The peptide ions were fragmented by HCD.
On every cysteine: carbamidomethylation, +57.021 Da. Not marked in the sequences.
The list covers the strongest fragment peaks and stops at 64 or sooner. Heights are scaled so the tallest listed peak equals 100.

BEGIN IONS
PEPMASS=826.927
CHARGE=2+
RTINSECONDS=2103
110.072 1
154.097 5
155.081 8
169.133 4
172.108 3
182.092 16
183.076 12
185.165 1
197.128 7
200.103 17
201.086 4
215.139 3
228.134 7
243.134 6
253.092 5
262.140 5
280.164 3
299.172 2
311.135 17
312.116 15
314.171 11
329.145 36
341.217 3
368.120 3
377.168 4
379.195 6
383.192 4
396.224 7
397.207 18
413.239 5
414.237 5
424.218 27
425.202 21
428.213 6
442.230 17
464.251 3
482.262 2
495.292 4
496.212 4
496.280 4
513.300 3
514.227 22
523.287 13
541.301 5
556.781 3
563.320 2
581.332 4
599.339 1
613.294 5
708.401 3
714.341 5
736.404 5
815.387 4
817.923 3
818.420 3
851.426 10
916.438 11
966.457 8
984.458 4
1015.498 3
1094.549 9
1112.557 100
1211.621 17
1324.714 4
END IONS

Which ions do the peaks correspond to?
imm H (110.072), int VP-CO (169.133), a2 (172.108), b2-H2O (182.092), b2-NH3 (183.076), int VP (197.128), b2 (200.103), int AE (201.086), int EI-CO (215.139), int EI (243.134), int HD (253.092), y2 (262.140), b3-H2O (311.135), b3-NH3 (312.116), int AEI (314.171), b3 (329.145), int HDD (368.120), y3 (377.168), int AEIV (413.239), a4 (414.237), b4-H2O (424.218), b4-NH3 (425.202), b4 (442.230), y4-H2O (496.212), a5 (513.300), y4 (514.227), b5-H2O (523.287), b5 (541.301), y10++ (556.781), int PVTTTV (599.339), y5 (613.294), y6 (714.341), y7 (815.387), prec-H2O++ (817.923), prec-NH3++ (818.420), y8 (916.438), y9 (1015.498), y10-H2O (1094.549), y10 (1112.557), y11 (1211.621), y12 (1324.714)

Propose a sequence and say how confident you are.
QAEIVPVTTTVHDDK
Reliability: 0.99

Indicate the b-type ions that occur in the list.
b2, b3, b4 and b5.

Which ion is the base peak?
At m/z 1112.557 the ion is y10, which denotes the last 10 residues (PVTTTVHDDK), charge 1+.